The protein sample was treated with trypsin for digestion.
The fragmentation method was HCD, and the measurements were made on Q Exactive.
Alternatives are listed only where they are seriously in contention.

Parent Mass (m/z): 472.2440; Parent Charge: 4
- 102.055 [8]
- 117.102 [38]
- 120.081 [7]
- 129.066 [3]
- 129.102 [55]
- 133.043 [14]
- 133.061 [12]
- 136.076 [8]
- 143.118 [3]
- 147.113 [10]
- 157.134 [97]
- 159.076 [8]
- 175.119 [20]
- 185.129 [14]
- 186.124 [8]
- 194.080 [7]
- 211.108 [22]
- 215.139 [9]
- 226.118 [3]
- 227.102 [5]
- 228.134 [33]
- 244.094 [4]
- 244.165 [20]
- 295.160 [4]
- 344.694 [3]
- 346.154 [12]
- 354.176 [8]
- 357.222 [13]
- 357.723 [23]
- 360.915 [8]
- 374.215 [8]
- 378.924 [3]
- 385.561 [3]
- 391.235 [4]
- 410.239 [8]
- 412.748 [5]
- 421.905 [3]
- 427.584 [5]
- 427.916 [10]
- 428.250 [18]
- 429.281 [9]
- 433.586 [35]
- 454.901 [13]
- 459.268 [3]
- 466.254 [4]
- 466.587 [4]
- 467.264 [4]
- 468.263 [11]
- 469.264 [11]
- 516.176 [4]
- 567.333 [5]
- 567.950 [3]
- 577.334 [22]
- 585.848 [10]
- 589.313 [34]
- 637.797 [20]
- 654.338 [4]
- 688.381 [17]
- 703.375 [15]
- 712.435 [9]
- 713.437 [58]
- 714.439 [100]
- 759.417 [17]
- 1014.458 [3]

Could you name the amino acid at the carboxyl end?
Residue: lysine (K).

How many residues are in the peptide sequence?
17 residues.

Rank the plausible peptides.
AIGEKLPEC(cam)EAVC(cam)GKPK (confidence 99%)

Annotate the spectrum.
y(1) = 147.113, y(2) = 244.165, y(4) = 429.281, y(5) = 589.313, y(5)(2+) = 295.160, y(6) = 688.381, y(6)(2+) = 344.694, y(7) = 759.417, y(11)(2+) = 637.797, y(15)(3+) = 567.950, b(2) = 185.129, y(1)-18 = 129.102, a(2) = 157.134, C(cam)GK internal = 346.154, IGEK internal = 428.250, PEC(cam)E internal = 516.176, immonium E = 102.055, immonium C(cam) = 133.043

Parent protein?
Haptoglobin (E3UTY9), residues 78 to 94 (not unique: other genes encoding it, 2).